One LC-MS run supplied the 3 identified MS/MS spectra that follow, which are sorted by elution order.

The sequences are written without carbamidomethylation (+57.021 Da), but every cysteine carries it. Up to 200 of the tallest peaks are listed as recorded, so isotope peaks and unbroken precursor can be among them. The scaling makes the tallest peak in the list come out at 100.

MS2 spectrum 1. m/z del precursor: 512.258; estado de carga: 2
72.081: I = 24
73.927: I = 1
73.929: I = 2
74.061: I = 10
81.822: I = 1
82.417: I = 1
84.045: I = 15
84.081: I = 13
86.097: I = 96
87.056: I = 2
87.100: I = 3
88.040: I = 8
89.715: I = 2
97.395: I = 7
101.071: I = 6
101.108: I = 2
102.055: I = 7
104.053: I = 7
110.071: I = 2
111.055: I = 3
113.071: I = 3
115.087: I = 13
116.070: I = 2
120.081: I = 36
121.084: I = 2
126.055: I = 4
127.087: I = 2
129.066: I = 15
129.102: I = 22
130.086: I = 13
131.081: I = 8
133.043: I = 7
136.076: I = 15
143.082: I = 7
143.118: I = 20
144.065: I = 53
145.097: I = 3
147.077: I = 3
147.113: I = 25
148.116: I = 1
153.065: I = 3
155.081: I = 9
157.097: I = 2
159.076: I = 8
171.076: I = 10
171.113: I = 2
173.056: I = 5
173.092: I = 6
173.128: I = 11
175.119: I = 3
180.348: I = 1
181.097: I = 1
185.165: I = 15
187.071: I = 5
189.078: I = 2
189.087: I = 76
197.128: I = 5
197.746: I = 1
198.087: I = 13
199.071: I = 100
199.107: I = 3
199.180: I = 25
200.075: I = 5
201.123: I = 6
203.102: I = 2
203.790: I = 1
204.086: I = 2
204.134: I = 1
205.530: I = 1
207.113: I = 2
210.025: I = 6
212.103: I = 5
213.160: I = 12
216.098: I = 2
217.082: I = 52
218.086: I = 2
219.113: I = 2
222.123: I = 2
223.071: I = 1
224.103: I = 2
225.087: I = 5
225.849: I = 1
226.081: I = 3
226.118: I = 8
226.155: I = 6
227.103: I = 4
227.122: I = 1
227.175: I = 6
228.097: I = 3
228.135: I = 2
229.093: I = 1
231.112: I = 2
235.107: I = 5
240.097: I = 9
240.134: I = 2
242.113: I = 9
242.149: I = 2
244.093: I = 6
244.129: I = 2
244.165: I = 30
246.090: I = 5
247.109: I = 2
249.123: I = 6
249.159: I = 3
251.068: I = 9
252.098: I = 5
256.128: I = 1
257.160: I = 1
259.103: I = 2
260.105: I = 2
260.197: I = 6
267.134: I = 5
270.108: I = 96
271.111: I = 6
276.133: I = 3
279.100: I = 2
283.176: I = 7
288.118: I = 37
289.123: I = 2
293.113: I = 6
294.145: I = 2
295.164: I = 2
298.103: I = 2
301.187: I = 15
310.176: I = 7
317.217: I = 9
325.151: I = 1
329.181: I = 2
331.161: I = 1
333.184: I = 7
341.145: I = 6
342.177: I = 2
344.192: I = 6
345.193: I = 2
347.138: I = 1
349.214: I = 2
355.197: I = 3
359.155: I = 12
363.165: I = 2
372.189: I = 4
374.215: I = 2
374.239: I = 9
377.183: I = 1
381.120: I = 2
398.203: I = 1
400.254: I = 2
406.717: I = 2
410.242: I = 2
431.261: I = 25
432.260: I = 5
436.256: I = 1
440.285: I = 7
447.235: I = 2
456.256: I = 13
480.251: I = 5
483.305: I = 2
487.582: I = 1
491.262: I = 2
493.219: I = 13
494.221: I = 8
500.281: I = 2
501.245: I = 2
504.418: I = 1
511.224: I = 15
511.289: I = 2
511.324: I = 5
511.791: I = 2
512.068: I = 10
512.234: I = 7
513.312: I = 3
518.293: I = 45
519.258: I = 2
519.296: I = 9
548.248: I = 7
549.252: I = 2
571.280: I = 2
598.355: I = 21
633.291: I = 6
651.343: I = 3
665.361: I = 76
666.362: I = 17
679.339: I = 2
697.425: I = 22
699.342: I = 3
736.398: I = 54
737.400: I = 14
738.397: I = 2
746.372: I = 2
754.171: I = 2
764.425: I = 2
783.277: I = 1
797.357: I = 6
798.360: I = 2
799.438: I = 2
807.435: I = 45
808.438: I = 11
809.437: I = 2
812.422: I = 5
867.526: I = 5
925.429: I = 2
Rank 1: DTAAFSGGGLK (99%)
PTMs: none; Explained intensity: 58%; Order not fixed by the main ion series: D1-T2
Fragment ions: 147.11 -> y1; 260.20 -> y2; 317.22 -> y3; 374.24 -> y4; 431.26 -> y5; 518.29 -> y6; 665.36 -> y7; 333.18 -> y7(2+); 736.40 -> y8; 807.44 -> y9; 217.08 -> b2; 288.12 -> b3; 359.16 -> b4; 129.10 -> y1-H2O; 130.09 -> y1-NH3; 500.28 -> y6-H2O; 199.07 -> b2-H2O; 270.11 -> b3-H2O; 341.15 -> b4-H2O; 88.04 -> a1; 189.09 -> a2; 331.16 -> a4; 115.09 -> int. AA-CO; 143.08 -> int. AA; 143.12 -> int. GL-CO; 145.10 -> int. TA-CO; 155.08 -> int. TA-H2O; 171.11 -> int. GL; 173.09 -> int. TA; 207.11 -> int. FS-CO; 219.11 -> int. AF; 226.12 -> int. TAA-H2O; 228.14 -> int. GGL; 235.11 -> int. FS; 244.13 -> int. TAA; 259.10 -> int. SGGG; 363.17 -> int. AFSG; 377.18 -> int. AAFS; 74.06 -> immonium T; 84.08 -> immonium K-NH3; 86.10 -> immonium L/I; 101.11 -> immonium K; 120.08 -> immonium F; 87.10 -> immonium L/I 13C; 121.08 -> immonium F 13C; 148.12 -> y1 13C; 200.08 -> b2-H2O 13C; 218.09 -> b2 13C; 227.12 -> int. TAA-H2O 13C; 271.11 -> b3-H2O 13C; 289.12 -> b3 13C; 432.26 -> y5 13C; 519.30 -> y6 13C; 666.36 -> y7 13C; 737.40 -> y8 13C; 738.40 -> y8 13C2; 808.44 -> y9 13C; 809.44 -> y9 13C2

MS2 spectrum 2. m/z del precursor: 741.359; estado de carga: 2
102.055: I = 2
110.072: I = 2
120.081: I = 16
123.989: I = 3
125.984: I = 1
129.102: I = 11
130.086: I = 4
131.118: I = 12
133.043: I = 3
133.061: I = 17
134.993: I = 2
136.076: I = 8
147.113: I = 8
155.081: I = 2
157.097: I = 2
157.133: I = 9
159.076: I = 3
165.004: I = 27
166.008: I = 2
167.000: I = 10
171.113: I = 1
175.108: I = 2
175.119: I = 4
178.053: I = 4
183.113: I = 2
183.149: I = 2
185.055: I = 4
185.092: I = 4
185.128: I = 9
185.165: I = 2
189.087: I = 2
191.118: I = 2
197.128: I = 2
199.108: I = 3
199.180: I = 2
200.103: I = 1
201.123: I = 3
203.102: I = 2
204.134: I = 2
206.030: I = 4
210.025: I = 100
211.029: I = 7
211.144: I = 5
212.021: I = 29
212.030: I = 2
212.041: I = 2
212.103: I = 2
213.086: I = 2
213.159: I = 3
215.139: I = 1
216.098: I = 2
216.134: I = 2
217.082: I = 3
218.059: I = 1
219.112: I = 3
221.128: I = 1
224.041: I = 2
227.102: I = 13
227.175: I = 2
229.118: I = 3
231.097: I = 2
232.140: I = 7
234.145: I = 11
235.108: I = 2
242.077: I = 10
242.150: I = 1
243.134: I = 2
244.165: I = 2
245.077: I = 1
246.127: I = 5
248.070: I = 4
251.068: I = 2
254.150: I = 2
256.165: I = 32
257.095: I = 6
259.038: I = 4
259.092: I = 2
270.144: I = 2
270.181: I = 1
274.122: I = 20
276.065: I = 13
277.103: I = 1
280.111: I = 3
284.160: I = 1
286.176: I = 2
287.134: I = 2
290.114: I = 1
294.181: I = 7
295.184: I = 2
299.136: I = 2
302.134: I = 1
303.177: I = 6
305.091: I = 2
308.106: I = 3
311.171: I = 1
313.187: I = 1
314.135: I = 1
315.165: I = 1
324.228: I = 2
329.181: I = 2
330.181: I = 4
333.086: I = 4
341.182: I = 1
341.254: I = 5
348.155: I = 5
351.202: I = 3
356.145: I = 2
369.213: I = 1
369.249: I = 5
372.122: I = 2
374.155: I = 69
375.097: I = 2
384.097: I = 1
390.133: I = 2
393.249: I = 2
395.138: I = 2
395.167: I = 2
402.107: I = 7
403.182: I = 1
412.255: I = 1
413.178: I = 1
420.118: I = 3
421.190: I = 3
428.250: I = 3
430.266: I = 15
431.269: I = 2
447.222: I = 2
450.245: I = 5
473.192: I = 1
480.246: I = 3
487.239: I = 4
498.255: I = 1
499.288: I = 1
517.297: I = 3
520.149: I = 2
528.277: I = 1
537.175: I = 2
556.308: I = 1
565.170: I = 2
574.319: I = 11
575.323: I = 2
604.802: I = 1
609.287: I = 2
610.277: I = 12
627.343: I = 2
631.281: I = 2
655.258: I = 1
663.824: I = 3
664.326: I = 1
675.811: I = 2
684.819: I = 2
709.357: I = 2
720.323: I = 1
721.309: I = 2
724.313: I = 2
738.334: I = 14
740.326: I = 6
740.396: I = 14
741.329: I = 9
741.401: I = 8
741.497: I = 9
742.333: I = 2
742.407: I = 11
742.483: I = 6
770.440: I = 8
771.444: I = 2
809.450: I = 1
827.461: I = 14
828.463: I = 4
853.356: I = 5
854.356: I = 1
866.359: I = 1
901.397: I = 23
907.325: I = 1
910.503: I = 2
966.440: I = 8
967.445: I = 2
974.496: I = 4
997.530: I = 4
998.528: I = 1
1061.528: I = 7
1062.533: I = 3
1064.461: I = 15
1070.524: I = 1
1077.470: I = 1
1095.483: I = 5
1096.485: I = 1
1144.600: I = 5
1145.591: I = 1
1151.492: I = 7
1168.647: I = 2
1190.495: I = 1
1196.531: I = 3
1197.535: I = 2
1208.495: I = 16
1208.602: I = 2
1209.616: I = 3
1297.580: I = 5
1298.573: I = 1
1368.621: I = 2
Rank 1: IATTELEDEGEFK (90%)
PTMs: none; Explained intensity: 11%; Order not fixed by the main ion series: G10-E11
Fragment ions: 147.11 -> y1; 294.18 -> y2; 480.25 -> y4; 609.29 -> y5; 724.31 -> y6; 853.36 -> y7; 966.44 -> y8; 1095.48 -> y9; 1196.53 -> y10; 1297.58 -> y11; 1368.62 -> y12; 185.13 -> b2; 286.18 -> b3; 129.10 -> y1-H2O; 130.09 -> y1-NH3; 1077.47 -> y9-H2O; 675.81 -> y12-H2O(2+); 369.21 -> b4-H2O; 498.26 -> b5-H2O; 157.13 -> a2; 102.06 -> immonium E; 120.08 -> immonium F; 295.18 -> y2 13C; 854.36 -> y7 13C; 967.45 -> y8 13C; 1096.49 -> y9 13C; 1197.54 -> y10 13C; 1298.57 -> y11 13C
Likely interfering peptide: DCGSYYQCFAGR [z=2] - 175.12 -> y1; 232.14 -> y2; 276.07 -> b2; 303.18 -> y3; 333.09 -> b3; 420.12 -> b4; 450.25 -> y4; 610.28 -> y5; 738.33 -> y6; 901.40 -> y7; 1064.46 -> y8; 1151.49 -> y9

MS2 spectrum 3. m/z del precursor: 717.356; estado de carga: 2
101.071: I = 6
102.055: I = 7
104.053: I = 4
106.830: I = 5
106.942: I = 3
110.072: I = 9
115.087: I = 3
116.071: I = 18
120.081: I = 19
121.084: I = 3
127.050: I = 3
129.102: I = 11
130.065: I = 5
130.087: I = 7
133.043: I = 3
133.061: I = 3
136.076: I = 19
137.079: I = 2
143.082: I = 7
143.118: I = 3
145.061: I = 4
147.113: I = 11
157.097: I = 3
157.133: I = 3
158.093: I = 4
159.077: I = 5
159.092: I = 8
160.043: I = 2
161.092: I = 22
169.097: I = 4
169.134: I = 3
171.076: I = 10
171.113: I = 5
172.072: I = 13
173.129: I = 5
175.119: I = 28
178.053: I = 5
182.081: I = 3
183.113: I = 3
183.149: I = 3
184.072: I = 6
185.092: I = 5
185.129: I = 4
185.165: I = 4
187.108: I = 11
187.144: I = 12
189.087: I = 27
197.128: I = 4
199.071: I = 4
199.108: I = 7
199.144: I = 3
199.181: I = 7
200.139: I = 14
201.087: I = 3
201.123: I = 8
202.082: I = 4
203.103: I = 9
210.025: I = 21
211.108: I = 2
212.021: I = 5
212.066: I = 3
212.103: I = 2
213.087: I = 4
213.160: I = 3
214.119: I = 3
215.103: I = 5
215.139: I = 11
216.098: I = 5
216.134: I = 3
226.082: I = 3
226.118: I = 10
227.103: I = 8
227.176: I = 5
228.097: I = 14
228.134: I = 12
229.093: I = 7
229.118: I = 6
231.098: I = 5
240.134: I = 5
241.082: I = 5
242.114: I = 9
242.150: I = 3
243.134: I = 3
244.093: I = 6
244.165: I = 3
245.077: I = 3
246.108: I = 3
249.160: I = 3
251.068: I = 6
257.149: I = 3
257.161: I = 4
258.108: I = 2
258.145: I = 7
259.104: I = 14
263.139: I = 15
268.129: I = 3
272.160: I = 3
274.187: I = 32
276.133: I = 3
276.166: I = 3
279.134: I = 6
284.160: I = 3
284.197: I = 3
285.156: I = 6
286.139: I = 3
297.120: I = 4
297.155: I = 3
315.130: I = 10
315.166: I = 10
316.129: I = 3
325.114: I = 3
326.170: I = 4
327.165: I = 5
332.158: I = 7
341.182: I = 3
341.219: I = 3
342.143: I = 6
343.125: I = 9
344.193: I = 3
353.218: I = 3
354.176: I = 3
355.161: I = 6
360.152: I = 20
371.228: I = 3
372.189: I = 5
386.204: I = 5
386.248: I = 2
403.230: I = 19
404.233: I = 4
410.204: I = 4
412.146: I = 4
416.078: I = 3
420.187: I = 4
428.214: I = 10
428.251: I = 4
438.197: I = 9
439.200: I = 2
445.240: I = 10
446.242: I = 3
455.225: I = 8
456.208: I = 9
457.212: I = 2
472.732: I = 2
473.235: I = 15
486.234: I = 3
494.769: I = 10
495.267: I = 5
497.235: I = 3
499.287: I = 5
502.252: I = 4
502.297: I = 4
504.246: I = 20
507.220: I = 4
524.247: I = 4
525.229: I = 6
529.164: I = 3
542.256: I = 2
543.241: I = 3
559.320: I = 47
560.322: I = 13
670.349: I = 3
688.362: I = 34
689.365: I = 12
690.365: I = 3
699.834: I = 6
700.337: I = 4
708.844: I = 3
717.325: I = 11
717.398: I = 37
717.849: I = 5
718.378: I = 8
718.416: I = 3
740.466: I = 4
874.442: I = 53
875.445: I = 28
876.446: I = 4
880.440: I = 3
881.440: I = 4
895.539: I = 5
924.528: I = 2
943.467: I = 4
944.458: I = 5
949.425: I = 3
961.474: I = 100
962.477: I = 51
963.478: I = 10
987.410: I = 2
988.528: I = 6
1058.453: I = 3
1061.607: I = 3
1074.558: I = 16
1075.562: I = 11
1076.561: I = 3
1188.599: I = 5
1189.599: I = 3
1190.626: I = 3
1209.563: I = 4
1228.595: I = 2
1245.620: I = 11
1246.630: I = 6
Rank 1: TSGNLSWEGVEVR (99%)
PTMs: none; Explained intensity: 54%; Order not fixed by the main ion series: T1-S2
Fragment ions: 175.12 -> y1; 274.19 -> y2; 403.23 -> y3; 502.30 -> y4; 559.32 -> y5; 688.36 -> y6; 874.44 -> y7; 961.47 -> y8; 1074.56 -> y9; 1188.60 -> y10; 1245.62 -> y11; 189.09 -> b2; 246.11 -> b3; 360.15 -> b4; 473.24 -> b5; 158.09 -> y1-NH3; 257.16 -> y2-NH3; 386.20 -> y3-NH3; 670.35 -> y6-H2O; 943.47 -> y8-H2O; 472.73 -> y8-NH3(2+); 1228.60 -> y11-NH3; 171.08 -> b2-H2O; 228.10 -> b3-H2O; 342.14 -> b4-H2O; 343.13 -> b4-NH3; 455.23 -> b5-H2O; 456.21 -> b5-NH3; 542.26 -> b6-H2O; 543.24 -> b6-NH3; 161.09 -> a2; 332.16 -> a4; 445.24 -> a5; 708.84 -> precursor-NH3(2+); 127.05 -> int. SG-H2O; 129.10 -> int. GV-CO; 145.06 -> int. SG; 157.10 -> int. GV; 172.07 -> int. GN; 173.13 -> int. LS-CO; 183.11 -> int. LS-H2O; 200.14 -> int. NL-CO; 201.12 -> int. LS; 211.11 -> int. VE-H2O; 228.13 -> int. NL; 229.12 -> int. VE; 259.10 -> int. SGN; 268.13 -> int. EGV-H2O; 285.16 -> int. GNL; 286.14 -> int. EGV; 297.16 -> int. NLS-H2O; 315.17 -> int. NLS; 316.13 -> int. WE; 372.19 -> int. SGNL; 102.06 -> immonium E; 159.09 -> immonium W; 404.23 -> y3 13C; 446.24 -> a5 13C; 457.21 -> b5-NH3 13C; 560.32 -> y5 13C; 689.37 -> y6 13C; 690.37 -> y6 13C2; 875.45 -> y7 13C; 876.45 -> y7 13C2; 962.48 -> y8 13C; 963.48 -> y8 13C2; 1075.56 -> y9 13C; 1076.56 -> y9 13C2; 1189.60 -> y10 13C; 1246.63 -> y11 13C

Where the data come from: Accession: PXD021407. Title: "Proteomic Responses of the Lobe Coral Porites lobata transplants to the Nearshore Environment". This sample is of Porites lobata origin. Coral host S9 fraction in 6 M urea, centrifuged to remove zooxanthellae; reduced, alkylated, trypsin-digested; nanoLC C18 (5-35% acetonitrile, 90 min) on Q Exactive, top-20 DDA, triplicate injections, QC every 5th injection. Sample conditions: material: coral fragment; extract: host S9 post-mitochondrial protein fraction, tryptic digest. Protein digestion was performed with trypsin. Mass spectrometer Q Exactive, fragmentation HCD.